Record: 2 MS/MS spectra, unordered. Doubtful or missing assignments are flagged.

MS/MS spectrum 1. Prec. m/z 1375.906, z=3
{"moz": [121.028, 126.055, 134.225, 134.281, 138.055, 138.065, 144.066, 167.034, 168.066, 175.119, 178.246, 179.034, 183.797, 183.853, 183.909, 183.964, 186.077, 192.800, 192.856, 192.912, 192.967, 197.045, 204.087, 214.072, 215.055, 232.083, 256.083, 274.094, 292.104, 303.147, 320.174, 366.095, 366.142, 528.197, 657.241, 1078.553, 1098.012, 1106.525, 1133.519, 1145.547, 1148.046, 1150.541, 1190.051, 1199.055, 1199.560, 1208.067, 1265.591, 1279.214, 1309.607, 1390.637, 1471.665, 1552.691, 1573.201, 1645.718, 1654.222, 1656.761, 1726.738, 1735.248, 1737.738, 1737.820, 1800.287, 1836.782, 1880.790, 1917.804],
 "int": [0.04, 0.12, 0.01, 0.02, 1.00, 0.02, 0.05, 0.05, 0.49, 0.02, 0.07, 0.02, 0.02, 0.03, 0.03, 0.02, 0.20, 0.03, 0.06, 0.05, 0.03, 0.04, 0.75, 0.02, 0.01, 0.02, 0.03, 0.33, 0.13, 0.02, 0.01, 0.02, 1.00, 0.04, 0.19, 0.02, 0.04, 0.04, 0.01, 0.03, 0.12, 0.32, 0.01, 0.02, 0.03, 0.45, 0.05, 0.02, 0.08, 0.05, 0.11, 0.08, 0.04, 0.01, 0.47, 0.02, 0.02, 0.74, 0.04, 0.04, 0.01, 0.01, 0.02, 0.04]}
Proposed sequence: YRGTAGNALMDGASQLMGEN(HexNAc4Hex5NeuAc1)R - 90%
Assignments:
138.055,ox HexNAc fragment
144.066,ox HexNAc fragment
168.066,ox HexNAc-2H2O
175.119,y1
186.077,ox HexNAc-H2O
204.087,ox HexNAc
274.094,ox NeuAc-H2O
292.104,ox NeuAc
303.147,b2-NH3
320.174,b2
366.142,ox HexHexNAc
528.197,ox Hex2HexNAc
657.241,ox HexHexNAcNeuAc
1106.525,Y0 2+
1133.519,b11-NH3
1150.541,b11
1208.067,Y1 2+
1309.607,Y2 2+
1390.637,Y3 2+
1471.665,Y4 2+
1552.691,Y5 2+
1645.718,y16-H2O
1737.820,b17

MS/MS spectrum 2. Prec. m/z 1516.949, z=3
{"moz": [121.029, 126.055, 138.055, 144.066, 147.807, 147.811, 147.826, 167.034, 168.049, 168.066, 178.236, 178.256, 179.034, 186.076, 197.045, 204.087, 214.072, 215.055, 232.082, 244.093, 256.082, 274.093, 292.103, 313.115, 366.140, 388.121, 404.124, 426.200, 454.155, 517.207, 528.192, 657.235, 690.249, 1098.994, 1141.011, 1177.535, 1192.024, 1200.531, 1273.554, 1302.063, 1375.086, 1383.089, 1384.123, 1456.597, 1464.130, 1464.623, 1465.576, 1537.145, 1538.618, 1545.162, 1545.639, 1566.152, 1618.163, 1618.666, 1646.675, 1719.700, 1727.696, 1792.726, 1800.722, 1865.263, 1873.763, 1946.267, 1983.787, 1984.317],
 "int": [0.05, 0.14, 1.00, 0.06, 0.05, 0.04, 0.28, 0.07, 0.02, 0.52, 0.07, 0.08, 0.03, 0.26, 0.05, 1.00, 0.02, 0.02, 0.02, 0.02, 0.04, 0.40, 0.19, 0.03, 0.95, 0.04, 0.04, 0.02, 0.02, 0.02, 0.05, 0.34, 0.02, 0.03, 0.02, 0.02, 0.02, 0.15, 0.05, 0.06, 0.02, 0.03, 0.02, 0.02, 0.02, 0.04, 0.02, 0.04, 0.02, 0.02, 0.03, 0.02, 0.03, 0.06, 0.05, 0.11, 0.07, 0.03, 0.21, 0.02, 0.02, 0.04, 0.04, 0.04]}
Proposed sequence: no reliable match

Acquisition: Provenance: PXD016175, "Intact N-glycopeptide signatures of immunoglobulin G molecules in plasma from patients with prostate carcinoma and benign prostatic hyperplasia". The analysed material came from Homo sapiens. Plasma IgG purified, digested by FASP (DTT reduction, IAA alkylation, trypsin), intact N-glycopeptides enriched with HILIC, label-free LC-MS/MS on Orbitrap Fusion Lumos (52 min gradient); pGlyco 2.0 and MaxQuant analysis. The sample: material: blood plasma, purified IgG; clinical group: prostate carcinoma; extract: HILIC N-glycopeptide enrichment. Digestion enzyme: trypsin. Which instrument and fragmentation? Orbitrap Fusion Lumos and HCD.